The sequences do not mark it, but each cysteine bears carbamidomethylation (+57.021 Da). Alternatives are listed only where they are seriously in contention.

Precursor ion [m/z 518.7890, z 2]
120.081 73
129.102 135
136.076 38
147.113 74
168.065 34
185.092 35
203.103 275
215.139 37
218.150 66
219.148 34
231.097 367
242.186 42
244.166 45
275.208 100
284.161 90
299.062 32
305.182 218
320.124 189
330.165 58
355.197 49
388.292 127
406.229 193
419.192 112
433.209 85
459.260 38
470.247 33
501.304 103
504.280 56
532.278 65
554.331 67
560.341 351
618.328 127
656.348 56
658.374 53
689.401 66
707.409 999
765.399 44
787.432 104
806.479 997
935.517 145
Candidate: TEVFGDLKK
Est. probability: 99%
Not ruled out: -
Mods: none | Elemental formula: C47H77N11O15 | Theoretical neutral mass: 1035.5601 Da | Bond coverage: 7 of 8 | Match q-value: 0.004 | Observed mass: 1035.563 Da | Residues the ladder does not order: G5-D6
Assignments: imm F 120.081 | y1-H2O 129.102 | y1 147.113 | a2 203.103 | b2 231.097 | internal-LK 242.186 | y2 275.208 | internal-FGD 320.124 | b3 330.165 | y3 388.292 | internal-VFGD 419.192 | internal-EVFG 433.209 | y8-H2O++ 459.260 | y5 560.341 | y6-H2O 689.401 | y6 707.409 | y7 806.479 | y8 935.517

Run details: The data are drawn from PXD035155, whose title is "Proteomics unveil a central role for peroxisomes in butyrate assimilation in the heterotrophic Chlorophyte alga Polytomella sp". The sample comes from Polytomella sp. SAG 198.80. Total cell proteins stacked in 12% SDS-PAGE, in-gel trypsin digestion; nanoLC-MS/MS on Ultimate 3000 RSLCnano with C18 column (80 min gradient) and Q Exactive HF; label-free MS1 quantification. The sample: strain: SAG 198.80; material: cells; medium: HBP medium with butyrate (1 gC/L); time: exponential growth phase. The digest was prepared with trypsin. Recorded on Q Exactive HF.